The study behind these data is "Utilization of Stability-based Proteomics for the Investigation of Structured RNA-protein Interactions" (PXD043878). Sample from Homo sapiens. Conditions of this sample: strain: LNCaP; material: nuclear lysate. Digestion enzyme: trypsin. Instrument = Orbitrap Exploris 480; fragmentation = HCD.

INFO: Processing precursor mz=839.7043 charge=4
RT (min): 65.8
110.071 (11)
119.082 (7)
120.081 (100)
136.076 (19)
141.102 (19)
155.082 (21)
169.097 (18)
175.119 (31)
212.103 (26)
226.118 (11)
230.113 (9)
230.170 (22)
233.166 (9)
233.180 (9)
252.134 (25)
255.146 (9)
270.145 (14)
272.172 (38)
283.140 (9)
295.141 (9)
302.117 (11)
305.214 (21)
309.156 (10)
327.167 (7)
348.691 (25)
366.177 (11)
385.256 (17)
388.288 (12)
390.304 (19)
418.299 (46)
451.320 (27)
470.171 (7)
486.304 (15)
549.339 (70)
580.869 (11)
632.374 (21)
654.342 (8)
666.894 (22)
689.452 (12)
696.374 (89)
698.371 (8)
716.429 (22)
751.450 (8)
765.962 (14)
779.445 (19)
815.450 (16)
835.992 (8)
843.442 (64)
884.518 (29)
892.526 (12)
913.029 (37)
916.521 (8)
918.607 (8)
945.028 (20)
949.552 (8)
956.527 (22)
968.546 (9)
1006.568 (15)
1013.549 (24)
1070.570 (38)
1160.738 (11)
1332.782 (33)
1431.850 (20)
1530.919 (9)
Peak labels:
- y1, 175.119
- y3, 385.256
- y4, 486.304
- y5, 918.607
- y7, 1160.738
- y7++, 580.869
- y9, 1332.782
- y9++, 666.894
- y10, 1431.850
- y10++, 716.429
- y11, 1530.919
- y11++, 765.962
- y14++, 916.521
- y15++, 945.028
- b1, 418.299
- b2, 549.339
- b3, 696.374
- b4, 843.442
- b5, 956.527
- b6, 1013.549
- b7, 1070.570
- y14-CH4SO++, 884.518
- y15-CH4SO++, 913.029
- b3-CH4SO, 632.374
- b4-CH4SO, 779.445
- b5-CH4SO, 892.526
- b6-CH4SO, 949.552
- b7-CH4SO, 1006.568
- a1, 390.304
- a4, 815.450
- PA-CO internal, 141.102
- GP internal, 155.082
- PA internal, 169.097
- GGP internal, 212.103
- GPA internal, 226.118
- TQ internal, 230.113
- PAT-H2O internal, 252.134
- PAT internal, 270.145
- QGP internal, 283.140
- PGM(+15.99) internal, 302.117
- GPAT internal, 327.167
- immonium F, 120.081
- cleaved tag, 305.214
Proposed peptides:
1. (+304.21)-IMM(+15.99)FIGGPATQGPGM(+15.99)VVGDELK(+304.21)TPIR [95%]
PTMs: a TMTpro tag on the N-terminus, oxidation on M3, oxidation on M15 and a TMTpro tag on K22
Intensity explained: 79%
Bond coverage: 17 of 25